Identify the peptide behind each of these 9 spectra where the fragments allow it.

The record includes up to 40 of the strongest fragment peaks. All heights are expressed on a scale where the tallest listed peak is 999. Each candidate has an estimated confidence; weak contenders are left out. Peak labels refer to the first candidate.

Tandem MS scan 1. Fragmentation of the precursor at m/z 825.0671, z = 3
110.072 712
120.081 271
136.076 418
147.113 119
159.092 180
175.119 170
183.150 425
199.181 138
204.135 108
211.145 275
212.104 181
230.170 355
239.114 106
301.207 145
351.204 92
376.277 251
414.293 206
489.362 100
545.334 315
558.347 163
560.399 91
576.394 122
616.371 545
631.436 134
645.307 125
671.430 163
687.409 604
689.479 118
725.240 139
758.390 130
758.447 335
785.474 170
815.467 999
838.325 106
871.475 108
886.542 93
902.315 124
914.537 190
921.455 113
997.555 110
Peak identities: 815.467 = b_7, 110.072 = Imm-H, 687.409 = b_5, 616.371 = b_4, 183.150 = int PI-CO, 136.076 = Imm-Y, 230.170 = whole tag, 758.447 = b_6, 545.334 = b_3, 211.145 = int PI, 414.293 = b_2, 914.537 = b_8, 301.207 = b_1, 902.315 = y_8, 886.542 = a_8
Potential peptides:
#1 [TMT6plex]-AIMAAAGVPIINGYHGDDQSDE | very likely

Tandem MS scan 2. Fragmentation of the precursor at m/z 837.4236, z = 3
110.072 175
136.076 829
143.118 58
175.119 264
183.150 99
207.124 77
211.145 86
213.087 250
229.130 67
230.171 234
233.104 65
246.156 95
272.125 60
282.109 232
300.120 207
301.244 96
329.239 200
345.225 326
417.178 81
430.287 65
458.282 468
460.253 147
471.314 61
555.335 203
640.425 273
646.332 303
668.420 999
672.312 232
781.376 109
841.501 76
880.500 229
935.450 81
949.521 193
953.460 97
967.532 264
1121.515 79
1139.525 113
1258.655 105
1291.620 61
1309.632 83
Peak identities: 668.420 = b_4, 136.076 = Imm-Y, 458.282 = b_2, 345.225 = y_3, 646.332 = y_5, 640.425 = a_4, 175.119 = y_1, 967.532 = b_7, 213.087 = int PD, 230.171 = whole tag, 282.109 = int PDS-H2O, 880.500 = b_6, 300.120 = int PDS, 555.335 = b_3, 329.239 = b_1, 949.521 = b_7-H2O, 110.072 = Imm-H, 460.253 = y_4, 1139.525 = y_10, 781.376 = y_6-H2O, 1258.655 = b_10, 183.150 = int PL-CO, 953.460 = y_8, 301.244 = a_1, 246.156 = y_2, 211.145 = int PL, 1309.632 = y_12, 935.450 = y_8-H2O, 1121.515 = y_10-H2O, 229.130 = y_2-NH3, 430.287 = a_2, 1291.620 = y_12-H2O
Potential peptides:
#1 [TMT6plex]-VEPLPDSYAGLGEGPH[Oxidation]WDVAR | toss-up
#2 [TMT6plex]-VEPLPDSYAGLGEGP[Oxidation]HWDVAR | long shot

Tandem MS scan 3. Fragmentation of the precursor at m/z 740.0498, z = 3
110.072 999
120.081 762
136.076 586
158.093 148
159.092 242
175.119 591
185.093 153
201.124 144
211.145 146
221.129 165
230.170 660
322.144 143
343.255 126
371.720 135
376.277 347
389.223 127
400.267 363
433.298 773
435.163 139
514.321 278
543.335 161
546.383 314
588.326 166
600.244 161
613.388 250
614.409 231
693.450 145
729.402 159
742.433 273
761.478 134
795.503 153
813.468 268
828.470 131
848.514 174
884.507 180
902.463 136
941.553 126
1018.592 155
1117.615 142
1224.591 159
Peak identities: 110.072 = Imm-H, 433.298 = y_2, 120.081 = Imm-F, 230.170 = whole tag, 376.277 = y_1, 546.383 = y_3, 600.244 = b_5, 693.450 = y_4, 435.163 = b_4-H2O
Potential peptides:
#1 EGEHFPVNADNLTTFLGK[TMT6plex] | very likely

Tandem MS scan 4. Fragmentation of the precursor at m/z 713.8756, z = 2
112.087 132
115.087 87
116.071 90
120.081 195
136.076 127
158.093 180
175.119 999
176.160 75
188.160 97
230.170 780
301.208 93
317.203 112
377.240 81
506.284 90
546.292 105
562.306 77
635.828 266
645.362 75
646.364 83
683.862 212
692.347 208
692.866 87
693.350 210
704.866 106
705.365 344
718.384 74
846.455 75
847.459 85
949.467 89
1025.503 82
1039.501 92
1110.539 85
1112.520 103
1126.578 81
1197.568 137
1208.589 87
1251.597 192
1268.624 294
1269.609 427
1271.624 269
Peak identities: 175.119 = y_1, 230.170 = whole tag, 705.365 = precursor-NH3++ iso1, 693.350 = b_4 iso1, 692.347 = b_4, 120.081 = Imm-F, 158.093 = y_1-NH3, 112.087 = Imm-R-NH3, 704.866 = precursor-NH3++, 506.284 = b_2, 377.240 = b_1
Potential peptides:
#1 [TMT6plex]-FEADQQFRR via the M+1 peak | near certain

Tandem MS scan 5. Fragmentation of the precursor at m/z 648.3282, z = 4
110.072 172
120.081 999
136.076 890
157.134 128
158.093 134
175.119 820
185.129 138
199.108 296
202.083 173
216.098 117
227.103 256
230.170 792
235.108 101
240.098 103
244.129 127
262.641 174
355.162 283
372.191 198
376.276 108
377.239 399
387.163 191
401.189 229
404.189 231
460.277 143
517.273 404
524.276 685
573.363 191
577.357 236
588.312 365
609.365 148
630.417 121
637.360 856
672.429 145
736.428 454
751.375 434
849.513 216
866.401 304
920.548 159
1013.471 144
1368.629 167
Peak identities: 120.081 = Imm-F, 136.076 = Imm-Y, 637.360 = b_3, 175.119 = y_1, 230.170 = whole tag, 524.276 = b_2, 736.428 = b_4, 751.375 = y_6, 517.273 = y_4, 377.239 = b_1, 588.312 = y_5, 866.401 = y_7, 199.108 = int TP, 355.162 = int PEQ, 227.103 = int PE, 404.189 = y_3, 849.513 = b_5, 387.163 = y_3-NH3, 573.363 = b_3-CH4SO, 202.083 = int SN, 920.548 = b_6, 609.365 = a_3, 672.429 = b_4-CH4SO, 1013.471 = y_8, 460.277 = b_2-CH4SO, 185.129 = int LA, 158.093 = y_1-NH3, 157.134 = int LA-CO, 216.098 = int NT, 235.108 = int YA
Potential peptides:
#1 [TMT6plex]-FM[Oxidation]LVLASNTPEQFDYAINDR via the M+1 peak | near certain

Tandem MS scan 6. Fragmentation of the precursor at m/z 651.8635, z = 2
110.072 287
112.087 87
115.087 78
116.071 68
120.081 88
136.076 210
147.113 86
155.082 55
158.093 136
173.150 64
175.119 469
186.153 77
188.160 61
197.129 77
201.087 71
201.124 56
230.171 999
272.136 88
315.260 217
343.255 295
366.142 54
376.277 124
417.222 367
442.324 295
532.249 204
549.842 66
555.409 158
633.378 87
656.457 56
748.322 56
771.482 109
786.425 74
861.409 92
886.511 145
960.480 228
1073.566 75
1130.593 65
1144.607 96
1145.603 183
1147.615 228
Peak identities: 230.171 = whole tag, 175.119 = y_1, 417.222 = y_3, 343.255 = b_1, 442.324 = b_2, 960.480 = y_8, 315.260 = a_1, 532.249 = y_4, 555.409 = b_3, 886.511 = b_6, 158.093 = y_1-NH3, 771.482 = b_5, 861.409 = y_7, 272.136 = y_2-NH3, 112.087 = Imm-R-NH3, 748.322 = y_6, 656.457 = b_4
Potential peptides:
#1 [TMT6plex]-IVITN[Deamidated]DQNR | near certain

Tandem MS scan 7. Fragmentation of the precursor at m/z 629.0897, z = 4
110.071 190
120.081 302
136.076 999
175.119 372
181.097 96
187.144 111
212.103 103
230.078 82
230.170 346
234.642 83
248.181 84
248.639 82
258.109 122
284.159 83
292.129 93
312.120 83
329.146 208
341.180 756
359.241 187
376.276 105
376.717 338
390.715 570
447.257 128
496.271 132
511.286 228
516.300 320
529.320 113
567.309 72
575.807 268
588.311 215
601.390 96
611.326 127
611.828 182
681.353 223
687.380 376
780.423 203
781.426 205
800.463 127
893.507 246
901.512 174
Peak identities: 136.076 = Imm-Y, 341.180 = b_4++, 390.715 = b_5++, 687.380 = y_6, 175.119 = y_1, 230.170 = whole tag, 575.807 = b_8++, 893.507 = b_6, 511.286 = b_7++, 681.353 = b_4, 588.311 = y_5, 329.146 = int QEA, 781.426 = b_5 iso1, 780.423 = b_5, 110.071 = Imm-H, 359.241 = y_3, 611.828 = b_9++ iso1, 901.512 = y_8, 496.271 = b_2, 447.257 = b_6++, 611.326 = b_9++, 800.463 = y_7, 258.109 = int QE, 292.129 = int YQ, 284.159 = b_3++, 230.078 = int ND, 248.639 = b_2++, 567.309 = b_3
Potential peptides:
#1 [TMT6plex]-EHANVIQEAVYQTIVNDAIR via the M+1 peak | near certain

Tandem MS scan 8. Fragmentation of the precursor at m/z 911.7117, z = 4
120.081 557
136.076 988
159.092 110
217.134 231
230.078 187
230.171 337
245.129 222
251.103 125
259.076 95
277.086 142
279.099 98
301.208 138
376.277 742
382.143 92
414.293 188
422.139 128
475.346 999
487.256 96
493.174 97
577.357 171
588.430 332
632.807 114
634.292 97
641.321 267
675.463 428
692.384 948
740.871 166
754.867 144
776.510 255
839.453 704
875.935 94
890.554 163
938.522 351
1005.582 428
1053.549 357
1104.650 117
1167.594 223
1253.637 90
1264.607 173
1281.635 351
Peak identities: 475.346 = y_2, 136.076 = Imm-Y, 692.384 = b_4, 376.277 = y_1, 839.453 = b_5, 120.081 = Imm-F, 675.463 = y_4, 1005.582 = y_7, 1053.549 = b_7, 938.522 = b_6, 1281.635 = b_9, 230.171 = whole tag, 588.430 = y_3, 776.510 = y_5, 217.134 = int PF-CO, 1167.594 = b_8, 245.129 = int PF, 414.293 = b_2, 230.078 = int DN, 1264.607 = b_9-NH3, 577.357 = b_3, 890.554 = y_6, 277.086 = int EM[Oxidation], 301.208 = b_1, 251.103 = int YD-CO, 1104.650 = y_8, 279.099 = int YD, 634.292 = int PFIEM[Oxidation], 487.256 = int PFIE, 259.076 = int EM[Oxidation]-H2O, 382.143 = int M[Oxidation]YA, 1253.637 = a_9
Potential peptides:
#1 [TMT6plex]-ALYDFVDNNPFIEM[Oxidation]YAIDYVN[Deamidated]NTSIVK[TMT6plex] | very likely
#2 [TMT6plex]-ALYDFVDNNP[Oxidation]FIEMYAIDYVN[Deamidated]NTSIVK[TMT6plex] | long shot

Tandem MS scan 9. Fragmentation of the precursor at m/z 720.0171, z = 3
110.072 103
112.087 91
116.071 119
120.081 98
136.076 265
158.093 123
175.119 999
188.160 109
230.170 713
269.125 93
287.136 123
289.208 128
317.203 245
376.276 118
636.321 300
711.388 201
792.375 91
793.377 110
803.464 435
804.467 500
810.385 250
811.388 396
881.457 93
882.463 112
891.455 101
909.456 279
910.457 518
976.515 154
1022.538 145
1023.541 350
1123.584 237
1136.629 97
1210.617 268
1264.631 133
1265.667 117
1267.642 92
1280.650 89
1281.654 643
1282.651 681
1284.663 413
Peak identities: 175.119 = y_1, 230.170 = whole tag, 136.076 = Imm-Y, 158.093 = y_1-NH3, 112.087 = Imm-R-NH3
Potential peptides:
#1 [TMT6plex]-NSVGEEC[Carbamidomethyl]YVADEVITSR via the M+1 peak | toss-up

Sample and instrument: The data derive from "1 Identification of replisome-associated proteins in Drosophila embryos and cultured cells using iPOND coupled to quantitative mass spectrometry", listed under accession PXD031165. The sample was sourced from Drosophila melanogaster. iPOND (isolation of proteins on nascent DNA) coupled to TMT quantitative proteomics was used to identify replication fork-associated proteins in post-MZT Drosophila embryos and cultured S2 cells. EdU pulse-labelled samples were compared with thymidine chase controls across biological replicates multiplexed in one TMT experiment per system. EdU pulse (about 10 min) or thymidine chase (30 min), formaldehyde fixation, click biotinylation, streptavidin capture; trypsin digestion, TMT10plex labelling, MudPIT LC-MS/MS on Exploris 480 (embryos) or Q Exactive HF (S2 cells), Proteome Discoverer search results. Recorded for this sample: extract: iPOND streptavidin pull-down of EdU-labelled nascent chromatin; multiplexed conditions: EdU pulse and thymidine chase replicates. Digested with trypsin. Acquired with HCD fragmentation.